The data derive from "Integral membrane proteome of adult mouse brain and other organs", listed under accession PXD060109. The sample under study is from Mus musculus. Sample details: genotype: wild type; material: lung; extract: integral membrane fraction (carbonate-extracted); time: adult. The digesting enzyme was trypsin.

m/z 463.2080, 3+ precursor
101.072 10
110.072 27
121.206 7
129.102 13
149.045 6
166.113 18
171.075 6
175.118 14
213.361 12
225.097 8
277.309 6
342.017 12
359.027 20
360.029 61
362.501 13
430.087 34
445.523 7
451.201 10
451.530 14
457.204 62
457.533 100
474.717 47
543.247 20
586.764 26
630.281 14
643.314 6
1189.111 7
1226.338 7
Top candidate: QSSHC[Carbamidomethyl]QEAERR (firm, 99%)
Elemental formula: C52H86N22O21S
Calculated monoisotopic mass: 1386.6059 Da
Precursor mass error: -2.7 ppm
Matched intensity: 62%
Backbone bonds with an ion: 6 of 10
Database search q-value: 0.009
Protein match: Guanylate cyclase soluble subunit alpha-1 (Gucy1a1, Q9ERL9)
Location: 172-182
Annotation: y1 = 175.118; y2 2+ = 166.113; y7 2+ = 474.717; y8 2+ = 543.247; y8 3+ = 362.501; y9 2+ = 586.764; y10 2+ = 630.281; y5-NH3 = 643.314; a1 = 101.072; prec-H2O 3+ = 457.204; prec-NH3 3+ = 457.533; int. SH = 225.097; immonium H = 110.072